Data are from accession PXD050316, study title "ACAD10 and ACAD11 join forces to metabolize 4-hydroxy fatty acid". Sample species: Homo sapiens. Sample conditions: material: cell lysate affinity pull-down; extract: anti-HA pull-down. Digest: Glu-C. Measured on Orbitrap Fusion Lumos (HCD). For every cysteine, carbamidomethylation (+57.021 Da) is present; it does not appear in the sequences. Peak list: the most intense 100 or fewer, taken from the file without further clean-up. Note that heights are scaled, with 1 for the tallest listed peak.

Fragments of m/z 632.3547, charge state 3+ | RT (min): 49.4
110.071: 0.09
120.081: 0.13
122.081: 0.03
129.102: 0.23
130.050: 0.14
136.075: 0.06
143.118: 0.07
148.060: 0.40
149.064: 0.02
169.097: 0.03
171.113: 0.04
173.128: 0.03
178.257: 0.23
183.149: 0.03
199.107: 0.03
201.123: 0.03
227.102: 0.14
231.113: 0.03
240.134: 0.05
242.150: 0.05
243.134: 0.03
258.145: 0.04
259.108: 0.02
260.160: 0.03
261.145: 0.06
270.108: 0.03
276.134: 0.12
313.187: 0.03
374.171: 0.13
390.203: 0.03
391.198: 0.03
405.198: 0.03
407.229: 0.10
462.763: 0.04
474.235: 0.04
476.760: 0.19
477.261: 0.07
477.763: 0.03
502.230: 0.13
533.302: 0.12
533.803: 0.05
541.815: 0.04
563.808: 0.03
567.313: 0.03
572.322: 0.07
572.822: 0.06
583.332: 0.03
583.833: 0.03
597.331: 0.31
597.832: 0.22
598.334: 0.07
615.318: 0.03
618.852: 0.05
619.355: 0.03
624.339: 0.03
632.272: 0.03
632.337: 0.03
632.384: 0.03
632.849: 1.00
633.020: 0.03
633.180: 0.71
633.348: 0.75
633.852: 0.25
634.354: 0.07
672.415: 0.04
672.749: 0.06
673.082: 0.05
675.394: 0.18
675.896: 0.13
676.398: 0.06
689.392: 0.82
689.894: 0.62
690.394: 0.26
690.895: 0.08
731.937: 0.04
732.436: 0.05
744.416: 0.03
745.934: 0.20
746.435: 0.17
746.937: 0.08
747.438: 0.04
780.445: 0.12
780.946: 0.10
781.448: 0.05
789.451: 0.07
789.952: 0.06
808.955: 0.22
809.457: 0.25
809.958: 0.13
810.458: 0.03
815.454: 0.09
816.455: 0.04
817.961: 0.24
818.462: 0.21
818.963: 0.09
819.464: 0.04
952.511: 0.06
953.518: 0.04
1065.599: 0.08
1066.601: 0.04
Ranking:
* ARFGAQLAHIQALISGIE: 99%
Chemical formula: C85H139N25O24
Precursor error: -0.1 ppm
Matched intensity: 56%
Cleavages seen: 10 of 17
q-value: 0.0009
Protein's organism: Homo sapiens
Fragment assignments:
110.07  imm. H
120.08  imm. F
130.05  y_1-H2O+
143.12  internal GI-CO
148.06  y_1+
149.06  y_1+ iso1
171.11  internal GI
173.13  internal IS-CO
201.12  internal IS
240.13  internal ISG-H2O
242.15  internal QL
243.13  y_2-H2O+
258.15  internal ISG
261.15  y_2+
276.13  internal FGA
313.19  internal AQL
405.20  y_4+
476.76  b_9++
477.26  b_9++ iso1
477.76  b_9++ iso2
533.30  b_10++
533.80  b_10++ iso1
597.33  b_11++
597.83  b_11++ iso1
598.33  b_11++ iso2
624.34  b_12-NH3++
689.39  b_13++
689.89  b_13++ iso1
690.39  b_13++ iso2
690.90  b_13++ iso3
744.42  b_7+
745.93  b_14++
746.44  b_14++ iso1
746.94  b_14++ iso2
747.44  b_14++ iso3
780.45  b_15-H2O++
780.95  b_15-H2O++ iso1
781.45  b_15-H2O++ iso2
789.45  b_15++
789.95  b_15++ iso1
808.96  b_16-H2O++
809.46  b_16-H2O++ iso1
809.96  b_16-H2O++ iso2
810.46  b_16-H2O++ iso3
815.45  b_8+
816.46  b_8+ iso1
817.96  b_16++
818.46  b_16++ iso1
818.96  b_16++ iso2
819.46  b_16++ iso3
952.51  b_9+
953.52  b_9+ iso1
1065.60  b_10+
1066.60  b_10+ iso1